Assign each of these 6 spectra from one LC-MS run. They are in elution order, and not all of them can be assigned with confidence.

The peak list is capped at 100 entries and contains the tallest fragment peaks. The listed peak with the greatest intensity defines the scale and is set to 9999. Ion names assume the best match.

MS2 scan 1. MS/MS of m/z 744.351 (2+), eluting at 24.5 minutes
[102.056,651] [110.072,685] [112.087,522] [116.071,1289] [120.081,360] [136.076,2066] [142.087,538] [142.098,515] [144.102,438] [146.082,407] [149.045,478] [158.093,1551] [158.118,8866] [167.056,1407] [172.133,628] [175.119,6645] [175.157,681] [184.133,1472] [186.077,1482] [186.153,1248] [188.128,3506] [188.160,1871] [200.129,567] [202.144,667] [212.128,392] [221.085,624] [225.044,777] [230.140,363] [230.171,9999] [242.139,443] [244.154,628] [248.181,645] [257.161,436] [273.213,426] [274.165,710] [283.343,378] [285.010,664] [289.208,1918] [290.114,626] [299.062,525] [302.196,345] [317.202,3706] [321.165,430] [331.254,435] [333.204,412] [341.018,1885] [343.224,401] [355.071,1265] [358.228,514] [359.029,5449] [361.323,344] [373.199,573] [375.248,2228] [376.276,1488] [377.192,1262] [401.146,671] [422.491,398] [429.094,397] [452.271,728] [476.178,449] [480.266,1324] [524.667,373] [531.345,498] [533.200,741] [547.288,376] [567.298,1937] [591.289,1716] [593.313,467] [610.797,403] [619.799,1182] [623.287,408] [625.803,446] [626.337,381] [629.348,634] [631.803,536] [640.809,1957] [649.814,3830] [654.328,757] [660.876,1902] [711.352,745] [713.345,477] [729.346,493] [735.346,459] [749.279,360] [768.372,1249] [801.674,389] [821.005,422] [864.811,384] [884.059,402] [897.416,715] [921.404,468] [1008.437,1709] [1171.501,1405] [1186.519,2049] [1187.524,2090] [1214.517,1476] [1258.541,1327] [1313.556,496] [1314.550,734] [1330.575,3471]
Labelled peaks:
175.119 y1 +R
591.289 y5
921.404 y9
1008.437 y10 +S
1171.501 y11 +Y
317.202 b1 +[TMT6plex]-S
480.266 b2 +Y
567.298 b3 +S
654.328 b4 +S
711.352 b5 +G
768.372 b6 +G
897.416 b7 +E
1214.517 b10 +D[Dehydrated]GY
158.093 y1-NH3
257.161 y2-NH3
289.208 a1
452.271 a2
626.337 a4
1186.519 a10
735.346 prec-H2O++
102.056 immonium E
112.087 immonium R-NH3
136.076 immonium Y
230.171 tag ion
1187.524 a10 iso1
Call: [TMT6plex]-SYSSGGED[Dehydrated]GYVR
Conf.: high
Runners-up: -

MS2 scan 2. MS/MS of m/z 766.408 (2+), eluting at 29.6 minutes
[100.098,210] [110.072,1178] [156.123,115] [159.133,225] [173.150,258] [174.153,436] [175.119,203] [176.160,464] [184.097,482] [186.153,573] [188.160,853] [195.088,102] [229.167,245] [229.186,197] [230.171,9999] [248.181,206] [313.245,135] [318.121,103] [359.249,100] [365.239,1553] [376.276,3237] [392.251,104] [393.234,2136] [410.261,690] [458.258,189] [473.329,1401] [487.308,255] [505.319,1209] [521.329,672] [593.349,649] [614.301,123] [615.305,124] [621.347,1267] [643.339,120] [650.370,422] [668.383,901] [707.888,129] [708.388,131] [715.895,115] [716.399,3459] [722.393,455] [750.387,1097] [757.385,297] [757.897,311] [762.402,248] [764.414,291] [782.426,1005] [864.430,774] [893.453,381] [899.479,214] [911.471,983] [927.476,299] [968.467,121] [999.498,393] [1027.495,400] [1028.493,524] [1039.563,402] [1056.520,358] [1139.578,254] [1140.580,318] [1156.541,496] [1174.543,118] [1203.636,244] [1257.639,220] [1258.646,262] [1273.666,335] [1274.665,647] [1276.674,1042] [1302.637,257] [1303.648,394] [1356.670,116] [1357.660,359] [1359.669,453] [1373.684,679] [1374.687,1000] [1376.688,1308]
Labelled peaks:
376.276 y1 +K[TMT6plex]
505.319 y2 +E
668.383 y3 +Y
782.426 y4 +N
911.471 y5 +E
1139.578 y6 +K[Succinyl]
393.234 b1 +[TMT6plex]-Y
621.347 b2 +K[Succinyl]
750.387 b3 +E
864.430 b4 +N
1027.495 b5 +Y
1156.541 b6 +E
359.249 y1-NH3
487.308 y2-H2O
650.370 y3-H2O
764.414 y4-H2O
893.453 y5-H2O
365.239 a1
593.349 a2
722.393 a3
999.498 a5
757.897 prec-NH3++
230.171 tag ion
1140.580 y6 iso1
Call: [TMT6plex]-YK[Succinyl]ENYEK[TMT6plex]
Conf.: high
Runners-up: -

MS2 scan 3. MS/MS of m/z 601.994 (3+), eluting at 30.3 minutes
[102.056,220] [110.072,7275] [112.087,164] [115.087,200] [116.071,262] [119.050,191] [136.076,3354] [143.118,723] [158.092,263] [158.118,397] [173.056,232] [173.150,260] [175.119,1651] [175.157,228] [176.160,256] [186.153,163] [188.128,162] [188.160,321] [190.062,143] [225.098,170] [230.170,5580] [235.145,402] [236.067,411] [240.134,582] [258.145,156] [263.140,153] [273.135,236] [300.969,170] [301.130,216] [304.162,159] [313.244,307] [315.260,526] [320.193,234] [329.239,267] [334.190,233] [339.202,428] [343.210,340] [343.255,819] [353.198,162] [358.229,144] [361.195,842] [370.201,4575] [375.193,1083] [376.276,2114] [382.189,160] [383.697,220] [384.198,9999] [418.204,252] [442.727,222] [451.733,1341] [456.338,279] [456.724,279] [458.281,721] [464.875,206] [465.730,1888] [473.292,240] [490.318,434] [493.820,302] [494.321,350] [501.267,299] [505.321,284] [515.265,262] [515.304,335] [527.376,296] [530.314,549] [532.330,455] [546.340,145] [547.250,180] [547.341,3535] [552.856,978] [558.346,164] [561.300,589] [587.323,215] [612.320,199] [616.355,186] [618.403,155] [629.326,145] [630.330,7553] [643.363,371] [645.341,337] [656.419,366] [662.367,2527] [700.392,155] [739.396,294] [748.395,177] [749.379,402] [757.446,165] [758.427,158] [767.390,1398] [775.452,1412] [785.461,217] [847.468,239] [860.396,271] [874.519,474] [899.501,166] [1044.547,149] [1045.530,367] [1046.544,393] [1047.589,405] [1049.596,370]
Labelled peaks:
376.276 y1 +K[TMT6plex]
490.318 y2 +N
547.341 y3 +G
662.367 y4 +N[Deamidated]
775.452 y5 +L
874.519 y6 +V
645.341 y9++ +DHY
458.281 b1 +[TMT6plex]-K[Succinyl]
515.304 b2 +G
630.330 b3 +D
767.390 b4 +H
384.198 b4++
465.730 b5++ +Y
515.265 b6++ +V
629.326 b8++ +LN[Deamidated]
473.292 y2-NH3
530.314 y3-NH3
758.427 y5-NH3
612.320 b3-H2O
749.379 b4-H2O
375.193 b4-H2O++
456.724 b5-H2O++
739.396 a4
173.056 int. GD
235.145 int. YV-CO
263.140 int. YV
273.135 int. HY-CO
301.130 int. HY
110.072 immonium H
136.076 immonium Y
230.170 tag ion
Call: [TMT6plex]-K[Succinyl]GDHYVLN[Deamidated]GNK[TMT6plex]
Conf.: high
Runners-up: -

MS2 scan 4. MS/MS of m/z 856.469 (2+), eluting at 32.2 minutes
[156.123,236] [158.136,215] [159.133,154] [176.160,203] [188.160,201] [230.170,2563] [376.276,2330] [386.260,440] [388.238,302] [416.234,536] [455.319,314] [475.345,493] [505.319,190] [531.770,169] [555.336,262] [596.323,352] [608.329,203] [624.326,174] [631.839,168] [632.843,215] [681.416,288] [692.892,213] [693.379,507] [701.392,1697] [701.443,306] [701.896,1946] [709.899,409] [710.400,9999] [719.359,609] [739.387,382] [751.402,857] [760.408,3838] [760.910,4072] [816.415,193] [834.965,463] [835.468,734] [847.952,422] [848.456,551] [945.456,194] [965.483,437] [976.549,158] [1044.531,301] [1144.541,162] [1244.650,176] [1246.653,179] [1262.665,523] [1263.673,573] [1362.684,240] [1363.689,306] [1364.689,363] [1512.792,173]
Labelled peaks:
376.276 y1 +K[TMT6plex]
505.319 y2 +E
416.234 b2 +[TMT6plex]-GE
388.238 a2
847.952 prec-NH3++
230.170 tag ion
848.456 prec-NH3++ iso1
Call: [TMT6plex]-GEYRLQ[Deamidated]TEEK[TMT6plex]
Conf.: very low
Runners-up: [TMT6plex]-GEYRLQTEEK[TMT6plex] via the M+1 peak (very low)

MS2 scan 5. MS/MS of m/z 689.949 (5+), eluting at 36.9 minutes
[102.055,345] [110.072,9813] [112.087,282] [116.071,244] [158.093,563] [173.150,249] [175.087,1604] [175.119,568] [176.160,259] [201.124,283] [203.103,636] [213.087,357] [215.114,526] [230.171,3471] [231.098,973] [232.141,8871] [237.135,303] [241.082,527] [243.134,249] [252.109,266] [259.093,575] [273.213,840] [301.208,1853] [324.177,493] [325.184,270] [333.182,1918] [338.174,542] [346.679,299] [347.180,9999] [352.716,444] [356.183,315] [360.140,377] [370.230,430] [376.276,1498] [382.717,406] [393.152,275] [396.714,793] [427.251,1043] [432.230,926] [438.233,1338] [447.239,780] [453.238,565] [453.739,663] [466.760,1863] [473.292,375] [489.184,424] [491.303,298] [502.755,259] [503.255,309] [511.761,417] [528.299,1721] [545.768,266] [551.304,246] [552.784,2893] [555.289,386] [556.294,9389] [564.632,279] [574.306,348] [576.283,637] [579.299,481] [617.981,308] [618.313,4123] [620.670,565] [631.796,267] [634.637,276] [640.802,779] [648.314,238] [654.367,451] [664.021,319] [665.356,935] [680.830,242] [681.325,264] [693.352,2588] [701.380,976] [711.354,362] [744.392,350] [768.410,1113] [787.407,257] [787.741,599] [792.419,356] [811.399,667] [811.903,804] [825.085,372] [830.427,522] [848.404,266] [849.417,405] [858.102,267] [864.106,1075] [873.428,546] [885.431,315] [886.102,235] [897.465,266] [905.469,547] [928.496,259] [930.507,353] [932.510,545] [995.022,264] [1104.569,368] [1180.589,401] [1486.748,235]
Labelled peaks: none made
Call: unassigned

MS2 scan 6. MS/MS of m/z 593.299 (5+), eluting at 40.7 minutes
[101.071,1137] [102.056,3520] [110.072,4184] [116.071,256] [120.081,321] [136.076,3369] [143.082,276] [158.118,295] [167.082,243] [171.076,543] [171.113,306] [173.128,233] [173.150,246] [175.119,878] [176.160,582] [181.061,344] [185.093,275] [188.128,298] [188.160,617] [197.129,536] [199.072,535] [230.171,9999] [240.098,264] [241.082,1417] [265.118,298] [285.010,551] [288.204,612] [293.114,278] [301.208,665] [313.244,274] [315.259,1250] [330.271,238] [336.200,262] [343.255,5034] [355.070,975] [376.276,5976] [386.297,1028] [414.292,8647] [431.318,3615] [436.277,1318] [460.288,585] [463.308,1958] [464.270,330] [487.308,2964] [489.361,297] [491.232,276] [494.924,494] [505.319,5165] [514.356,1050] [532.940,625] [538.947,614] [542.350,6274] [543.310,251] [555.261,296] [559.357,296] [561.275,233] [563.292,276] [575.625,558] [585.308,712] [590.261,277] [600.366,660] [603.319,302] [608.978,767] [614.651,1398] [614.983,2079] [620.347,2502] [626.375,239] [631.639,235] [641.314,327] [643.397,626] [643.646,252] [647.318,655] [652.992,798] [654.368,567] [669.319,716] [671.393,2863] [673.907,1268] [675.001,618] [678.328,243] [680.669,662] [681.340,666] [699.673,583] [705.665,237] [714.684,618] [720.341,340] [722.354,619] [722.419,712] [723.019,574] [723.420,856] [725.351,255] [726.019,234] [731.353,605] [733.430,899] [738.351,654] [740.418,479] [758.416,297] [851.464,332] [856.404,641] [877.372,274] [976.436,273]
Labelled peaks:
376.276 y1 +K[TMT6plex]
505.319 y2 +E
620.347 y3 +D
733.430 y4 +L
673.907 y7++ +K[TMT6plex]QQ
614.651 y11+++
652.992 y12+++ +D
343.255 b1 +[TMT6plex]-L
414.292 b2 +A
542.350 b3 +Q
671.393 b4 +E
487.308 y2-H2O
603.319 y3-NH3
722.419 y8-H2O++
654.368 b4-NH3
740.418 b5-H2O
315.259 a1
386.297 a2
514.356 a3
643.397 a4
101.071 immonium Q
102.056 immonium E
230.171 tag ion
614.983 y11+++ iso1
Call: [TMT6plex]-LAQESTM[Oxidation]DVENDK[TMT6plex]QQLDEK[TMT6plex] plus a calcium ion in place of two protons (+37.947 Da), site not determined
Conf.: high
Runners-up: -

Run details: Origin (species): Mus musculus. The sample: strain: C57BL/6 background; material: tibialis anterior muscle; health: mixed: healthy and Duchenne muscular dystrophy models; multiplexed genotypes: wild type, mdx, mdx52 (3 mice each); fraction: IEF fraction 37. The enzyme used for digestion was trypsin. Instrument used: Q Exactive. Fragmentation used: HCD.